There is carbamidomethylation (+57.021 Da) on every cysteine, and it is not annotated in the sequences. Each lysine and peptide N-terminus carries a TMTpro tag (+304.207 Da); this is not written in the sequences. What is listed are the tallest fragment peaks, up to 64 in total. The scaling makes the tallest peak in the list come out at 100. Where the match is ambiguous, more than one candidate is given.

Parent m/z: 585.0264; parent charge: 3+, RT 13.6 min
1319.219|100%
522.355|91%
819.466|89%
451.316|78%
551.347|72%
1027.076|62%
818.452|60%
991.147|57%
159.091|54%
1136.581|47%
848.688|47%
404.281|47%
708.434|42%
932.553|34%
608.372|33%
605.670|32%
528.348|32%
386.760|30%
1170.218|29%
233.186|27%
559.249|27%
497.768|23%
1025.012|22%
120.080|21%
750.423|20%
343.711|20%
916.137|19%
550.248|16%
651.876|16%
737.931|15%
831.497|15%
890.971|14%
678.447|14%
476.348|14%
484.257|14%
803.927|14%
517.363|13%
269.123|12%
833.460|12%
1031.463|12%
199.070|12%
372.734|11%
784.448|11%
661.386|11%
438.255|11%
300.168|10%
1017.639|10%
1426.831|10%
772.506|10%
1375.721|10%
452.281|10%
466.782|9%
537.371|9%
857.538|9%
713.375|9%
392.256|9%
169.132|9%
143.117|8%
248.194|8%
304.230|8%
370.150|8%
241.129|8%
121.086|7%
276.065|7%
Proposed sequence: VFGPNLLWAK, probability 0.99
Molecular formula: C73[13C]14H135N15[15N]4O18; Calculated monoisotopic mass: 1752.0584 Da; Precursor error: -0.6 ppm; Share of listed intensity explained: 35%; Bonds covered: 8 of 9; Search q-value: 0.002; Specificity: one end was not made by the enzyme
What each peak is: 451.316 is y1+ | 522.355 is y2+ | 708.434 is y3+ | 404.281 is b1+ | 551.347 is b2+ | 608.372 is b3+ | 819.466 is b5+ | 932.553 is b6+ | 269.123 is internal GPN | 120.080 is immonium F | 159.091 is immonium W

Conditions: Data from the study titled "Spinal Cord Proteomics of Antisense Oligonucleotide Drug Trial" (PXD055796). The sample was taken from Homo sapiens. Digested with trypsin. Instrument: Orbitrap Astral (fragmentation by HCD).